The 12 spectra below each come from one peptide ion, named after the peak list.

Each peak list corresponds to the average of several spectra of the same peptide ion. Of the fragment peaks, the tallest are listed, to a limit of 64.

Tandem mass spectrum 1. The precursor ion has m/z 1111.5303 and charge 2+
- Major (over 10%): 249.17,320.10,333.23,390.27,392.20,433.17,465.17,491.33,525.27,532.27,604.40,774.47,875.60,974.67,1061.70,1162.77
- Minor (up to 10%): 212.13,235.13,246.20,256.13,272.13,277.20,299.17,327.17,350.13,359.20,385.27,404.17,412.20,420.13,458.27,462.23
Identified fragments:
246.20  y2
333.23  y3
390.27  y4
491.33  y5
604.40  y6
774.47  y8
875.60  y9
974.67  y10
1061.70  y11
1162.77  y12
277.20  b2
392.20  b3
249.17  a2
ID: YLDGM(+15.99)DSDFTSVTGLLTGSVK (99%)
Elemental formula: C96H152N22O36S | Monoisotopic mass: 2221.0460 Da | Cleavages seen: 12 of 20 | Protein's organism: Rattus norvegicus

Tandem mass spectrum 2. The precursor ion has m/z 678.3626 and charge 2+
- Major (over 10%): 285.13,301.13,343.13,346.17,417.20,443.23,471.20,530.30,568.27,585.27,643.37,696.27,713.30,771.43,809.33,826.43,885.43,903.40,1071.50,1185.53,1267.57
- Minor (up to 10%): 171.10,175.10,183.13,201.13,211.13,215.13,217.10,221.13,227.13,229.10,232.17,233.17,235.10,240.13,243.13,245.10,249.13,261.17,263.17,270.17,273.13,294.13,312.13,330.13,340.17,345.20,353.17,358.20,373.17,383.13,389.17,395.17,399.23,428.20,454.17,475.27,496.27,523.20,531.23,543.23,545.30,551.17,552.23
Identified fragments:
175.10  y1
232.17  y2
346.17  y3
417.20  y4
530.30  y5
643.37  y6
771.43  y7
885.43  y8
1071.50  y9
1185.53  y10
171.10  b2
285.13  b3
471.20  b4
585.27  b5
713.30  b6
826.43  b7
215.13  y2-NH3
399.23  y4-H2O
454.17  b4-NH3
568.27  b5-NH3
696.27  b6-NH3
809.33  b7-NH3
443.23  a4 or y8²⁺
531.23  y5+i
ID: VANWNQIIANGR (99%)
Elemental formula: C59H94N20O17 | Monoisotopic mass: 1354.7106 Da | Cleavages seen: 10 of 11 | Protein's organism: Rattus norvegicus

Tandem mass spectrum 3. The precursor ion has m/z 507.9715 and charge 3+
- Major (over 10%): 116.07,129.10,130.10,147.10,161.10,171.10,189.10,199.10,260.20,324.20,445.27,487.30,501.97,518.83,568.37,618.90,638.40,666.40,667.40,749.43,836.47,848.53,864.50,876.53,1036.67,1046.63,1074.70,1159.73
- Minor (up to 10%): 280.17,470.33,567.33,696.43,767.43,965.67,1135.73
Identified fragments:
147.10  y1
260.20  y2
470.33  y4
696.43  y6
965.67  y8
1036.67  y9
518.83  y9²⁺
1135.73  y10
568.37  y10²⁺
618.90  y11²⁺
667.40  y12²⁺
445.27  y12³⁺
189.10  b2
129.10  y1-H2O
130.10  y1-NH3
171.10  b2-H2O
161.10  a2
501.97  prec-H2O³⁺
ID: TSPTVALRPEPLLK (99%)
Elemental formula: C69H120N18O20 | Monoisotopic mass: 1520.8926 Da | Cleavages seen: 9 of 13 | Protein's organism: Rattus norvegicus

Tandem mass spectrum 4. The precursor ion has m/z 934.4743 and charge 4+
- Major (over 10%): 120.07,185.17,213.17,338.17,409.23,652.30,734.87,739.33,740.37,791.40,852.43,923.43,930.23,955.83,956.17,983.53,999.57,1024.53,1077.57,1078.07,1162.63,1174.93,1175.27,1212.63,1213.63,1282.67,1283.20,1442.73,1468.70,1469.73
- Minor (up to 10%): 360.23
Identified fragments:
338.17  y2
409.23  y3
652.30  y5
739.33  y6
852.43  y7
923.43  y8
1024.53  y9
1077.57  y18²⁺
1162.63  y20²⁺
1174.93  y30³⁺
213.17  b2
360.23  b3
1468.70  b13
734.87  b13²⁺
791.40  b14²⁺
1282.67  b22²⁺
1442.73  b25²⁺
999.57  b26³⁺
185.17  a2
1213.63  a10
1212.63  y21²⁺ or y31³⁺
930.23  prec-H2O⁴⁺
120.07  F immonium
740.37  y6+i
1469.73  b13+i
ID: VLFAWEGWHDAVGIPLRPLYQDFTALSNEAYR (90%)
Elemental formula: C176H252N44O47 | Monoisotopic mass: 3733.8682 Da | Cleavages seen: 13 of 31 | Protein's organism: Rattus norvegicus

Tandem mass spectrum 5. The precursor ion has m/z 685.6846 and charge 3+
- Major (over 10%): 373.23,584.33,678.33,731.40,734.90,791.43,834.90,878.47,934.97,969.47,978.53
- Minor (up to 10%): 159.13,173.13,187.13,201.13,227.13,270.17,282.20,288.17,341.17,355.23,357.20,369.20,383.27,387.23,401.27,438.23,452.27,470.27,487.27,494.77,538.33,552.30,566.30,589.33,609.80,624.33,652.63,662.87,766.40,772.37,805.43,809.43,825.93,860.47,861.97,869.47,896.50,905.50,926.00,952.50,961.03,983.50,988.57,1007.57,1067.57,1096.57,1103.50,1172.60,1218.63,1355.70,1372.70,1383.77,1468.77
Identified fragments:
373.23  y3
487.27  y4
584.33  y5
731.40  y6
860.47  y7
988.57  y8
1103.50  y9
552.30  y9²⁺
1218.63  y10
609.80  y10²⁺
1355.70  y11
678.33  y11²⁺
1468.77  y12
734.90  y12²⁺
791.43  y13²⁺
834.90  y14²⁺
878.47  y15²⁺
934.97  y16²⁺
978.53  y17²⁺
187.13  b2
387.23  b4
952.50  b9
1067.57  b10
662.87  b12²⁺
470.27  y4-NH3
566.30  y5-H2O
825.93  y14-H2O²⁺
869.47  y15-H2O²⁺
926.00  y16-H2O²⁺
969.47  y17-H2O²⁺
282.20  b3-H2O
159.13  a2
ID: VSLSSILHDDKEFPNPEK (99%)
Elemental formula: C91H143N23O31 | Monoisotopic mass: 2054.0320 Da | Cleavages seen: 15 of 17 | Protein's organism: Rattus norvegicus

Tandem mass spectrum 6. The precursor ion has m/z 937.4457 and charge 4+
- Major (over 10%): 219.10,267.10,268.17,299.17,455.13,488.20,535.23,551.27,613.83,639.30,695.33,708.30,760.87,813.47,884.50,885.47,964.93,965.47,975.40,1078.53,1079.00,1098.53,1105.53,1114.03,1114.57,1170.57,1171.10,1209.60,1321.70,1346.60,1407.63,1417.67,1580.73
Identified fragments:
535.23  y5
1209.60  y12
1346.60  y13
1417.67  y14
1580.73  y15
964.93  y18²⁺
1078.53  y20²⁺
1114.03  y21²⁺
1170.57  y22²⁺
1098.53  y32³⁺
455.13  b3
708.30  b6
975.40  b9
488.20  b9²⁺
1407.63  b13
760.87  b14²⁺
267.10  a2
ID: YMC(+57.02)PGVPAVMSTLLANINAYYAHTTASTNVSASDR (90%)
Elemental formula: C161H252N44O53S3 | Monoisotopic mass: 3745.7539 Da | Cleavages seen: 12 of 34

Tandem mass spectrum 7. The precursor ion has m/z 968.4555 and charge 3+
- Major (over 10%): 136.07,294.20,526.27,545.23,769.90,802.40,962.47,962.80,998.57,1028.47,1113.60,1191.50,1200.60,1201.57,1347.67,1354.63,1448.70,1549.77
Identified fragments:
294.20  y2
526.27  y4
802.40  y6
998.57  y8
1113.60  y9
1200.60  y10
1347.67  y11
1448.70  y12
1549.77  y13
545.23  b5
1028.47  b10
1191.50  b11
1354.63  b12
769.90  b14-H2O²⁺
962.47  prec-H2O³⁺
136.07  Y immonium
1201.57  y10+i
ID: VMEANPSADLYYTTFSDPVYLTMFK (99%)
Elemental formula: C134H195N27O41S2 | Monoisotopic mass: 2902.3445 Da | Cleavages seen: 12 of 24 | Protein's organism: Rattus norvegicus

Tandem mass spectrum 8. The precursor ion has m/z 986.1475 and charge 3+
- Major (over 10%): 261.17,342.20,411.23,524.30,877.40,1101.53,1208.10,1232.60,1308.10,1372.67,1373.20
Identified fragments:
261.17  y2
877.40  y7
1232.60  y10
1101.53  y18²⁺
1208.10  y20²⁺
1308.10  y22²⁺
1372.67  y23²⁺
342.20  b3
411.23  b4-H2O
524.30  b5-H2O
ID: VLESINVQMDEDTLHEILC(+57.02)EVDLNK (90%)
Elemental formula: C125H206N32O46S2 | Monoisotopic mass: 2955.4205 Da | Cleavages seen: 7 of 24 | Protein's organism: Rattus norvegicus

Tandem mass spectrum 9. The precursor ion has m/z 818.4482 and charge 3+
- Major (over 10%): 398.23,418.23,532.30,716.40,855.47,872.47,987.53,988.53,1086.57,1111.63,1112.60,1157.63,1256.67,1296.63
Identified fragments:
418.23  y3
716.40  y6
872.47  y8
987.53  y9
1086.57  y10
1157.63  y11
1256.67  y12
1296.63  b12
1111.63  b21²⁺
855.47  y8-NH3
988.53  y9+i
ID: TQSSLGLFHLLVAVDGVNALWGR (90%)
Elemental formula: C112H177N31O31 | Monoisotopic mass: 2452.3227 Da | Cleavages seen: 8 of 22

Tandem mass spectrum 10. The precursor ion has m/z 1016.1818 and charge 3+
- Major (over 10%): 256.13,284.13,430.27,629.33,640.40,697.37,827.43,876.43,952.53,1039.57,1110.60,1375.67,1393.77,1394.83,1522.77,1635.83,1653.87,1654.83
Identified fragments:
430.27  y4
640.40  y6
697.37  y7
952.53  y10
1039.57  y11
1110.60  y12
876.43  b8
1375.67  b13-H2O
1522.77  b14-H2O
827.43  y16²⁺ or b15²⁺
1393.77  y14 or b13
1635.83  b15-H2O or y16-H2O
1653.87  y16 or b15
ID: VGYWAEGLTLDTSFIPWASPSAGPLPASR (90%)
Elemental formula: C142H208N34O41 | Monoisotopic mass: 3045.5236 Da | Cleavages seen: 7 of 28 | Protein's organism: Rattus norvegicus

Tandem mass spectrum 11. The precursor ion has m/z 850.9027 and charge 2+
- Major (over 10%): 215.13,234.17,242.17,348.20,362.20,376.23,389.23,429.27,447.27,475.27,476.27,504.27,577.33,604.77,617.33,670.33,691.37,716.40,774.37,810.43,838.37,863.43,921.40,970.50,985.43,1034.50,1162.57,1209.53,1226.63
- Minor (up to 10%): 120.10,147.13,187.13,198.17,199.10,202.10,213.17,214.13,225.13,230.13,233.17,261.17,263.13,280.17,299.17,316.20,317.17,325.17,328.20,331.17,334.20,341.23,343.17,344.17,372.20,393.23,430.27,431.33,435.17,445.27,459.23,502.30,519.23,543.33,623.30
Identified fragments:
147.13  y1
234.17  y2
348.20  y3
476.27  y4
577.33  y5
691.37  y6
838.37  y7
985.43  y8
1226.63  y10
670.33  y11²⁺
215.13  b2
362.20  b3
475.27  b4
716.40  b6
863.43  b7
331.17  y3-NH3
459.23  y4-NH3
1209.53  y10-NH3
187.13  a2
334.20  a3
447.27  a4
120.10  F immonium
ID: VDFLQLM(+15.99)M(+15.99)NTQNSK (99%)
Elemental formula: C71H117N19O25S2 | Monoisotopic mass: 1699.7909 Da | Cleavages seen: 11 of 13 | Protein's organism: Rattus norvegicus

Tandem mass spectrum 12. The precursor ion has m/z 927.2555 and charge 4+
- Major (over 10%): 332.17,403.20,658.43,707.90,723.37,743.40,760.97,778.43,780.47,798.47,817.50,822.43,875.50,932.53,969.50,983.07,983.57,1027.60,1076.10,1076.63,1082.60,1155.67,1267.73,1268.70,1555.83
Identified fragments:
658.43  y6
760.97  y14²⁺
817.50  y15²⁺
932.53  y17²⁺
983.07  y18²⁺
1076.10  y19²⁺
875.50  y24³⁺
723.37  b7
822.43  b8
969.50  b9
1082.60  b10
1555.83  b15
778.43  b15²⁺
ID: VVSATHQVFLPAYAAWTTELGNLQSHLIPTLLSK (90%)
Elemental formula: C172H269N43O48 | Monoisotopic mass: 3704.9930 Da | Cleavages seen: 10 of 33

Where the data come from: Sample source (organism): Rattus norvegicus. The method of fragmentation was CID. Expect fragment mass errors of up to 0.5 m/z.